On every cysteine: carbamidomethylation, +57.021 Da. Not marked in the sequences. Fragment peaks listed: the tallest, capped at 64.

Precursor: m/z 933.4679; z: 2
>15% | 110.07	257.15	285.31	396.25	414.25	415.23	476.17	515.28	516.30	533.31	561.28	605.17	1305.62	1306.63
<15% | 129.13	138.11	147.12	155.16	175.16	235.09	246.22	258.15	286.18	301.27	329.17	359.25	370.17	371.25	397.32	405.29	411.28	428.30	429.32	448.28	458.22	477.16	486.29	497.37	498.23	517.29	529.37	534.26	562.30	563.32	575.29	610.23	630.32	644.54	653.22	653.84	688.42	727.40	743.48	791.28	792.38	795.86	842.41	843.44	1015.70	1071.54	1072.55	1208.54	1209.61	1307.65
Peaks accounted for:
175.16  y1 +R
428.30  y4 +PGV
515.28  y5 +S
743.48  y7 +ID
842.41  y8 +V
1071.54  y11 +GGD
605.17  y12^2 +H
1305.62  y13 +P
795.86  y15^2 +HF
414.25  b3 +LYH
561.28  b4 +F
257.15  y2-NH3
411.28  y4-NH3
497.37  y5-H2O
498.23  y5-NH3
396.25  b3-H2O
533.31  a4
110.07  Imm-H
397.32  b3-H2O isotope
415.23  b3 isotope
516.30  y5 isotope
843.44  y8 isotope
Proposed peptide: LYHFPHGGDVIDSPGVR
Confidence in the match: almost certain
Runners-up: -
Modified residues: none
Molecular formula: C85H124N24O24
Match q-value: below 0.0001
Measured neutral mass: 1864.921 Da
Order not shown by the fragments: L1-Y2, G7-D9, I11-D12, P14-V16

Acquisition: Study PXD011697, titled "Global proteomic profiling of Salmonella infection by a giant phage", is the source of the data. The sample originates from Salmonella phage SPN3US. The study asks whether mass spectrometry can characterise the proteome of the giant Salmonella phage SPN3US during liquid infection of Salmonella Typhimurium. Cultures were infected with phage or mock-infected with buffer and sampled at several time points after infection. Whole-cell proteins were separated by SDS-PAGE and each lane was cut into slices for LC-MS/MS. Recorded for this sample: material: cells; medium: M9CA medium with glucose. Protein digestion was performed with trypsin. Spectra from Orbitrap Fusion Lumos. MS2 resolution: low (0.5 m/z tolerance).